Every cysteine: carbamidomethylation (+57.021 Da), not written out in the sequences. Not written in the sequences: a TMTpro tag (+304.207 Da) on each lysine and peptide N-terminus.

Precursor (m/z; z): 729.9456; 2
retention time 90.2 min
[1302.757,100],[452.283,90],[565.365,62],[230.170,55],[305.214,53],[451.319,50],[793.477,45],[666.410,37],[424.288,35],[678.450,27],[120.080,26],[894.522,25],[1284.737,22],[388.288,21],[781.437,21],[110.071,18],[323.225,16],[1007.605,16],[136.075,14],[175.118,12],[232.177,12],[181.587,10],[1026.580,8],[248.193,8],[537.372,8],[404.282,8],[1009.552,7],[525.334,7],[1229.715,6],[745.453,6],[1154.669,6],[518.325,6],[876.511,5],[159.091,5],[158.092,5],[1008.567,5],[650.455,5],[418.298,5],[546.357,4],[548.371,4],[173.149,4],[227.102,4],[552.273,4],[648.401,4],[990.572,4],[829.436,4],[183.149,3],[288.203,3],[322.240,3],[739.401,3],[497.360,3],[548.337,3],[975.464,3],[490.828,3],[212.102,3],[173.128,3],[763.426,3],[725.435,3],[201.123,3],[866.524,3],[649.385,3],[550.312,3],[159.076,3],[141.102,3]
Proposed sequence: FLLDTNK [0.65]; alternatively FIIDNTK [0.35]
Ions assigned (first sequence):
120.080	imm(F)
305.214	tag ion
424.288	a1
451.319	y1
452.283	b1
537.372	a2
548.337	y2-NH3
565.365	b2
648.401	y3-H2O
649.385	y3-NH3
650.455	a3
666.410	y3
678.450	b3
763.426	y4-H2O
781.437	y4
793.477	b4
866.524	a5
876.511	b5-H2O
894.522	b5
1007.605	y6
1008.567	b6

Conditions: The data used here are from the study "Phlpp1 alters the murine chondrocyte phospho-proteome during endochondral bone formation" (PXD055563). Sampled organism(s): Mus musculus. Sample details: material: chondrocytes; extract: total protein (unenriched); fraction: 07. Cleaved with trypsin. Instrument = Orbitrap Fusion Lumos.